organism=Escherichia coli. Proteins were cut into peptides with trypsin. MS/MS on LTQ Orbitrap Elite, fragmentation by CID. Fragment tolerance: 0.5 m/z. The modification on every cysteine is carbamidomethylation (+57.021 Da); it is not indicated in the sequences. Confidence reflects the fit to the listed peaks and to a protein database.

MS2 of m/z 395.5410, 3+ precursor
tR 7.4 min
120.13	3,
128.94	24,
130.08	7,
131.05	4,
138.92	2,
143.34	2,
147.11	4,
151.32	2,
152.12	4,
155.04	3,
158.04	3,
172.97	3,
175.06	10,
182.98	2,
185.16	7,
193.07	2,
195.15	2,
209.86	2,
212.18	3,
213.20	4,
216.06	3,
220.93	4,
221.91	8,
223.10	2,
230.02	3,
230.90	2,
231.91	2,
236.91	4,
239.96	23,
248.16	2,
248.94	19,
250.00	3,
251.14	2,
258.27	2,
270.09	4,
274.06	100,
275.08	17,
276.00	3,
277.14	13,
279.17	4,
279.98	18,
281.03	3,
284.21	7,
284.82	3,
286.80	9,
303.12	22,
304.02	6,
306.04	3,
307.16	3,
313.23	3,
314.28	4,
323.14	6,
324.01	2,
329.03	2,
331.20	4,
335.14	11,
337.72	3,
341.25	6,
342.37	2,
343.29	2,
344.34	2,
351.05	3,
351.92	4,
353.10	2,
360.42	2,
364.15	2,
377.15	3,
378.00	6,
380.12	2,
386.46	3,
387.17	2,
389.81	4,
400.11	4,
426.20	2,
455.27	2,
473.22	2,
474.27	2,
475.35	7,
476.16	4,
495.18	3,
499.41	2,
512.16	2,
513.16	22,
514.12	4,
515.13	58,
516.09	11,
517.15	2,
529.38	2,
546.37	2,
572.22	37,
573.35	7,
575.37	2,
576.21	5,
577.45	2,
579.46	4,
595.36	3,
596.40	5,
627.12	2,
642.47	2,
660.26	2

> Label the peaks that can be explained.
175.06 is y1+, 239.96 is b2+, 286.80 is y5++, 303.12 is y2+, 512.16 is b5+, 572.22 is y5+, 573.35 is y5+ isotope

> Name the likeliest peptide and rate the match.
- (-17.03)-QKTNGTPGDKR [firm, 99%]